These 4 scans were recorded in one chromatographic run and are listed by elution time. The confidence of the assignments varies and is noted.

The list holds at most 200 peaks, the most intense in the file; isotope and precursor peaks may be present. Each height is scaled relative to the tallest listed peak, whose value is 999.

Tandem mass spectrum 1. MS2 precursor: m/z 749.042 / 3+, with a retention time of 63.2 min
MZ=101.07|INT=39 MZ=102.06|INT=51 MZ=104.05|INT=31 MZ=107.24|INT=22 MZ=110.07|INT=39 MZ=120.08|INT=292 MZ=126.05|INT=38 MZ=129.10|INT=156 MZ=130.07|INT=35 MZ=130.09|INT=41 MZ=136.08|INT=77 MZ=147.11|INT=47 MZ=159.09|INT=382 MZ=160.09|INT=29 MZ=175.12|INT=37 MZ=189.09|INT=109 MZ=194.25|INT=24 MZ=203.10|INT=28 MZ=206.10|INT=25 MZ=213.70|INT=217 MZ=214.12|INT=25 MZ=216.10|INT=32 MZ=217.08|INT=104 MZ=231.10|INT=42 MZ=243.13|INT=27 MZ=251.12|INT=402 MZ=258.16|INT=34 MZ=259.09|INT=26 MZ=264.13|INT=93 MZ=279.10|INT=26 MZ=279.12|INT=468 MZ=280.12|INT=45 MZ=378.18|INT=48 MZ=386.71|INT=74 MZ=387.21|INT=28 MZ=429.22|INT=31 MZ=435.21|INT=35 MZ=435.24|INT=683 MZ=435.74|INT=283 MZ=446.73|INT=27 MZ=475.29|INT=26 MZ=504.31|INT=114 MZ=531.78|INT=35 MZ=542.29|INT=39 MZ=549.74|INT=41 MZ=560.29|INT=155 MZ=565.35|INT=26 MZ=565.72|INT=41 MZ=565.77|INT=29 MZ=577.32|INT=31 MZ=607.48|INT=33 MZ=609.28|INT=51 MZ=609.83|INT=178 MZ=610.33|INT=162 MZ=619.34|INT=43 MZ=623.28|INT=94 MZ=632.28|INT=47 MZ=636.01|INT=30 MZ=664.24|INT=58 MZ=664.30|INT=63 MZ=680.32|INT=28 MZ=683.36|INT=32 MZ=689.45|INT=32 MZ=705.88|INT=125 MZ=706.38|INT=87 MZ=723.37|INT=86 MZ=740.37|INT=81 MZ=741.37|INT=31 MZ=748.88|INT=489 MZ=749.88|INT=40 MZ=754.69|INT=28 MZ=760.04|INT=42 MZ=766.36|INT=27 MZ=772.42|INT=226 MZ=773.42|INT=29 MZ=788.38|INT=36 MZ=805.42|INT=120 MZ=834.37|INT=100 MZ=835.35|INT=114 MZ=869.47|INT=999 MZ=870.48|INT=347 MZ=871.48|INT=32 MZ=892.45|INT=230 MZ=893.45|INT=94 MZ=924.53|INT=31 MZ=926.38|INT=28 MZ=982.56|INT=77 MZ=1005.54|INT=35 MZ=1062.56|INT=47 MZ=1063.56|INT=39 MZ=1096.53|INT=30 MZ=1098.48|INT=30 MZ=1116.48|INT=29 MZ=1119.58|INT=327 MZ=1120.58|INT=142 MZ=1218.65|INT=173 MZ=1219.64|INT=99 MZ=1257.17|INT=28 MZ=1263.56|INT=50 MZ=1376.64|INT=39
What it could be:
  TEM(+15.99)KQ(+0.98)EAPPSFLPPEASQLK (confidence 85%)
PTMs: oxidation on M3 and deamidation on Q5; Molecular formula: C99H157N23O34S; Monoisotopic mass: 2244.0984 Da; Cleavages seen: 8 of 19; Order taken from the database: T1-E2, M3-A7, P8-S10, P14-A16, S17-L19
Fragment matches:
- imm(Q), 101.07
- imm(E), 102.06
- imm(M), 104.05
- imm(F), 120.08
- y1-H2O, 129.10
- y1-NH3, 130.09
- y1, 147.11
- a2, 203.10
- b2, 231.10
- y7++, 386.71
- y7++ 13C, 387.21
- PPSF internal, 429.22
- y8++, 435.24
- y8++ 13C, 435.74
- y4, 475.29
- PPSFL internal, 542.29
- b10-H2O++, 549.74
- b11-H2O++, 623.28
- b11++, 632.28
- y13++, 705.88
- y13++ 13C, 706.38
- y7, 772.42
- b7, 835.35
- y8, 869.47
- y8 13C, 870.48
- y8 13C2, 871.48
- y9, 982.56
- b10-H2O, 1098.48
- b10, 1116.48
- b11, 1263.56
- b12, 1376.64

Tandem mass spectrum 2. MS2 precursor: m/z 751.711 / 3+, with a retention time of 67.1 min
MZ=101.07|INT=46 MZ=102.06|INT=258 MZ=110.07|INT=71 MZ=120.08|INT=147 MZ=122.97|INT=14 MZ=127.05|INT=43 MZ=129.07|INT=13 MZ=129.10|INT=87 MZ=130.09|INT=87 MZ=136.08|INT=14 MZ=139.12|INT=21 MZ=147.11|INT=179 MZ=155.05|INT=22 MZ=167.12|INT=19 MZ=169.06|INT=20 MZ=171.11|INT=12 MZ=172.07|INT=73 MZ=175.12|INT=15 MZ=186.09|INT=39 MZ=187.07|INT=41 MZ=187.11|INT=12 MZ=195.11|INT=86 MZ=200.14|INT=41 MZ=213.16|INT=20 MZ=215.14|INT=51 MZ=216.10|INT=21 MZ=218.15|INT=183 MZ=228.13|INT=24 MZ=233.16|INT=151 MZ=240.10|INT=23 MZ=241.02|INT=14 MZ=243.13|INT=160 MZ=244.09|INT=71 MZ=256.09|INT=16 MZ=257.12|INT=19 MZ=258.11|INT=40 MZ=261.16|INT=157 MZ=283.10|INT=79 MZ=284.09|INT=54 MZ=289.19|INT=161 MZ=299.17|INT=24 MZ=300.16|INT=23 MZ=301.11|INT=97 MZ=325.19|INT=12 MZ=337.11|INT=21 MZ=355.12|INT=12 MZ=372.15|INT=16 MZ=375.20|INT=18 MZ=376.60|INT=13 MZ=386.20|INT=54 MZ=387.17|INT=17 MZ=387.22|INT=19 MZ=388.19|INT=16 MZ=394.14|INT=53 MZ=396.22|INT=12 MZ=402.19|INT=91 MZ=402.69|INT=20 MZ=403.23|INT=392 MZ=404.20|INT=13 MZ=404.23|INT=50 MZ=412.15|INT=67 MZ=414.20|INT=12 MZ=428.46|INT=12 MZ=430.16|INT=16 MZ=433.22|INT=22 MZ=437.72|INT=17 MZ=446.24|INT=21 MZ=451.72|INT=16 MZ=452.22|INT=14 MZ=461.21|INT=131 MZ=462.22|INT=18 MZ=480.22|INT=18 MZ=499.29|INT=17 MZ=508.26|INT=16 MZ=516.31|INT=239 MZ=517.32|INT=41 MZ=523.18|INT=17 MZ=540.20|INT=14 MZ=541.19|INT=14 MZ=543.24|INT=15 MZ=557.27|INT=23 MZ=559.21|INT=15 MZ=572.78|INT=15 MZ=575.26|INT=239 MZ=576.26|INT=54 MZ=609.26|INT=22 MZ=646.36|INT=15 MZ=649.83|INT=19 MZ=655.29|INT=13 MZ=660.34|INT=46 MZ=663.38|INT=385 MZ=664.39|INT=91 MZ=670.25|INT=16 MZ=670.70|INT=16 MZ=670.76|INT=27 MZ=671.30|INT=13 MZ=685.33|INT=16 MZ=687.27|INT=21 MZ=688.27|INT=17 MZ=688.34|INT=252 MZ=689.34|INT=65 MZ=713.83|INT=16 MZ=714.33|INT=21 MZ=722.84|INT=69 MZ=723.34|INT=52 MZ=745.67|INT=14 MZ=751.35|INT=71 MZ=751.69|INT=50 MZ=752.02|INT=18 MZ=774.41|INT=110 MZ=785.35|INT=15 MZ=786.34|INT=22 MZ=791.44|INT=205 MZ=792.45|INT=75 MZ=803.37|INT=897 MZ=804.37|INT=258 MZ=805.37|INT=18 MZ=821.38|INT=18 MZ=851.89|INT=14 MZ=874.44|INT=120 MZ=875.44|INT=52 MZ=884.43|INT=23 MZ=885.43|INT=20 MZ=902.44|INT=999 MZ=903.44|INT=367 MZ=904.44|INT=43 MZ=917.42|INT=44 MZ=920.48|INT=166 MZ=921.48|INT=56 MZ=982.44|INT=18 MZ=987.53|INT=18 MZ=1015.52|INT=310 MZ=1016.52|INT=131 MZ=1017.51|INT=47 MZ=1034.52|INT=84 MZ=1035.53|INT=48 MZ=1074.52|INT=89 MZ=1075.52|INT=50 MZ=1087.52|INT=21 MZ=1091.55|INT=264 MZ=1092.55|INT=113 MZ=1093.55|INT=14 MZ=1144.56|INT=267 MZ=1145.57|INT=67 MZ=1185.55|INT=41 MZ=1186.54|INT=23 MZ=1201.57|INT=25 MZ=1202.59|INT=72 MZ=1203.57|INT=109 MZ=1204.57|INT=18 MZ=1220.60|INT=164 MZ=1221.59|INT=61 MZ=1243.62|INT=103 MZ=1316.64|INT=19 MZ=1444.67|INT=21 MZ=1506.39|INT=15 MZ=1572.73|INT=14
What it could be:
  ANEVEQM(+15.99)IRDLEASIAR(+0.98)YK (confidence 35%)
Fragment matches:
- imm(Q), 101.07
- imm(E), 102.06
- y1-H2O, 129.10
- y1-NH3, 130.09
- imm(Y), 136.08
- y1, 147.11
- b2-NH3, 169.06
- b2, 186.09
- a4, 386.20
- y7-H2O++, 396.22
- b4, 414.20
- b5, 543.24
- b6, 671.30
- b12-H2O++, 713.83
- b12-NH3++, 714.33
- b12++, 722.84
- b12++ 13C, 723.34
- y7-H2O, 791.44
- y7-H2O 13C, 792.45
- y17++, 1034.52
- b9, 1087.52
- y18++, 1091.55
- b12, 1444.67

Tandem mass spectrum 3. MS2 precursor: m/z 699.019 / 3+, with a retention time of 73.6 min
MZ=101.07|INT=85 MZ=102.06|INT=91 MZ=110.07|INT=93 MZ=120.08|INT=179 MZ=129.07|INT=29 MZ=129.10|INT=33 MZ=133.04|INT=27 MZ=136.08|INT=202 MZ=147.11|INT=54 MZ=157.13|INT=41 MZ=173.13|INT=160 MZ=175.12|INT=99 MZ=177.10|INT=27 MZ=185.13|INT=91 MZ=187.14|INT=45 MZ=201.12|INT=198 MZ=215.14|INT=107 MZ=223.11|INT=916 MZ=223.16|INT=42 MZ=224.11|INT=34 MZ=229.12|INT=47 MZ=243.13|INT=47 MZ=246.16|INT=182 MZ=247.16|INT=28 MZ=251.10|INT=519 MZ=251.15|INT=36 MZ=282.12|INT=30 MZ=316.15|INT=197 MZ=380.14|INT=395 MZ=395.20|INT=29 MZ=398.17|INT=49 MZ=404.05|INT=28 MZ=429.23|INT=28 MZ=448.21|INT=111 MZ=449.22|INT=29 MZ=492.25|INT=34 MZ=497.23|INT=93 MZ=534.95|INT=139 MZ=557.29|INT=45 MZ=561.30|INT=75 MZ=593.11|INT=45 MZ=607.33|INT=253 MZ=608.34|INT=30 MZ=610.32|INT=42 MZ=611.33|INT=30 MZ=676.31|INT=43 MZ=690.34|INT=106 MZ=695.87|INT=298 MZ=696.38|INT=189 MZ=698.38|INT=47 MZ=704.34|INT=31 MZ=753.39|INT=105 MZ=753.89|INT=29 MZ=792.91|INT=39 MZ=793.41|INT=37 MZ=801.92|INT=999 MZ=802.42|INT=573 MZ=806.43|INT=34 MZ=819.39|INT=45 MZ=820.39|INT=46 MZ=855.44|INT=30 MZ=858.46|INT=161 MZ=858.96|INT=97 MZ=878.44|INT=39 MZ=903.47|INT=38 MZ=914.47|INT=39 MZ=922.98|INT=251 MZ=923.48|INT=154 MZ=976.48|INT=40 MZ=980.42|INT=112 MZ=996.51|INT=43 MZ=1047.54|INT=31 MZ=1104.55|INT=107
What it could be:
  SYELPDGQVITIGN(+0.98)ERFR (confidence 85%)
PTMs: deamidation on N14; Molecular formula: C92H143N25O31; Monoisotopic mass: 2094.0382 Da; Cleavages seen: 7 of 17; Order taken from the database: S1-Y2, G7-N14, E15-F17
Fragment matches:
- imm(Q), 101.07
- imm(E), 102.06
- imm(F), 120.08
- imm(Y), 136.08
- y1, 175.12
- IT-CO internal, 187.14
- IT internal, 215.14
- a2, 223.11
- a2 13C, 224.11
- EL internal, 243.13
- b2, 251.10
- b3, 380.14
- PDGQ internal, 398.17
- PDGQV internal, 497.23
- y4, 607.33
- y4 13C, 608.34
- PDGQVI internal, 610.32
- y12++, 695.87
- y12++ 13C, 696.38
- y5-H2O, 704.34
- y13++, 753.39
- y13++ 13C, 753.89
- y14-H2O++, 792.91
- y14-H2O++ 13C, 793.41
- y14++, 801.92
- y14++ 13C, 802.42
- y15++, 858.46
- y15++ 13C, 858.96
- y16-NH3++, 914.47
- y16++, 922.98
- y16++ 13C, 923.48
- y8-NH3, 976.48

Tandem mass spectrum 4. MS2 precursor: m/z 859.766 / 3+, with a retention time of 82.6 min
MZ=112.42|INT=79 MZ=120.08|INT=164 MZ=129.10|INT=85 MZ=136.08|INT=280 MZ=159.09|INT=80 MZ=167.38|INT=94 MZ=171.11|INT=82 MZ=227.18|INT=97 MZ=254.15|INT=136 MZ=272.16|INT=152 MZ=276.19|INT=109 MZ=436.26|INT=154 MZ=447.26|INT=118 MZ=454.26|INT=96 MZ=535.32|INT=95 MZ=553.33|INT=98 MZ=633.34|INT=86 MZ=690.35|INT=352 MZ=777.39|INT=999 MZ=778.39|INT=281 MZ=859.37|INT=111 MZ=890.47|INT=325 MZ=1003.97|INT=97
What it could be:
  MTTSIRQFTSSSSIKGSSGLGGGSSR via the M+1 peak (confidence 60%)
Fragment matches:
- imm(F), 120.08
- GL internal, 171.11
- y7, 633.34
- b6, 690.35
- y9, 777.39
- y9 13C, 778.39

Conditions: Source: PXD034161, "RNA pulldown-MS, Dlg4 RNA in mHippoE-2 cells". The analysed material came from Mus musculus. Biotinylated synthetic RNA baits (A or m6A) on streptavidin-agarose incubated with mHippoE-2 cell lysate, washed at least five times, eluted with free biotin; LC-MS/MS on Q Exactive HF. Sample details: strain: mHippoE-2; material: hippocampal cell line lysate; extract: RNA pulldown, streptavidin-agarose, biotin elution. Enzyme: trypsin. For these measurements the instrument was Q Exactive HF.